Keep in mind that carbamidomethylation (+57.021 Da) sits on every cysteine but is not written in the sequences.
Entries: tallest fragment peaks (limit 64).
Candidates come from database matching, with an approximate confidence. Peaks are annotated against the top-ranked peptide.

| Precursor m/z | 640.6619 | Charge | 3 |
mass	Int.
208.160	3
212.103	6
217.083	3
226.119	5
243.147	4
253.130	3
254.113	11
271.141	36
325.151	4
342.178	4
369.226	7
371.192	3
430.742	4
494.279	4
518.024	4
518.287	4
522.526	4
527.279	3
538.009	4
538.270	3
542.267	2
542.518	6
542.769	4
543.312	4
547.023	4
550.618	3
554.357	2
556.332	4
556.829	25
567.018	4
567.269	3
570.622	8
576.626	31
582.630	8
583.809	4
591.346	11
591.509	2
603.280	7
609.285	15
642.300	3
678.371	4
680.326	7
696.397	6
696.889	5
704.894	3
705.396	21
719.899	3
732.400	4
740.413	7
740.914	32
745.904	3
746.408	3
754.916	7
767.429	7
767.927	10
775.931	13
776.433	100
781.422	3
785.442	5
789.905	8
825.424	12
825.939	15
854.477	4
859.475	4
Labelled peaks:
* 554.36 = y4
* 556.83 = y9++
* 789.91 = y13++
* 825.42 = y14++
* 550.62 = y14+++
* 271.14 = b3
* 342.18 = b4
* 591.35 = y10-H3PO4++
* 705.40 = y12-H3PO4++
* 740.91 = y13-H3PO4++
* 776.43 = y14-H3PO4++
* 854.48 = y16-H3PO4++
* 253.13 = b3-H2O
* 254.11 = b3-NH3
* 325.15 = b4-NH3
* 243.15 = a3
* 212.10 = NP internal
* 371.19 = VAAE internal
Rank 1: NGVAAEVS(ph)PAK(+4)EENPR(+6)R(+6)
Estimated probability: 99%
PTMs: phosphorylation on S8, a SILAC label on K11, a heavy SILAC label on R16 and a heavy SILAC label on R17
Formula: C63[13C]12H123[2H]4N26O30P
Monoisotopic mass: 1918.9603 Da
Precursor error: +1.9 ppm
Explained intensity: 52%
Backbone bonds with an ion: 4 of 16
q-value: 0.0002
Source protein: HIRA-interacting protein 3 (HIRIP3, Q9BW71)
Protein's organism: Homo sapiens
Measured neutral mass: 1918.964 Da
Order taken from the database: N1-V3, A5-S8, P9-E13, N14-R17

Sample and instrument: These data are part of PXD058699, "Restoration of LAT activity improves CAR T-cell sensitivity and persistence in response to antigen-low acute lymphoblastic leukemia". The sample was obtained from Homo sapiens. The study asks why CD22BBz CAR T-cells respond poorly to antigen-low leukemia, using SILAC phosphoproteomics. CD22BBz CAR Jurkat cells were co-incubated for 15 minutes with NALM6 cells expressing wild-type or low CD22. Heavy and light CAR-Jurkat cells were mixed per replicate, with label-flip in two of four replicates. The sample: strain: Jurkat (CD22BBz CAR clone) co-incubated with NALM6; material: cells; time: 15 min co-incubation; extract: phosphopeptides (TiO2 and Fe-NTA enrichment); fraction: high pH fraction 6. Proteins were proteolysed with trypsin. Instrument used: Q Exactive HF-X. Fragmentation used: HCD.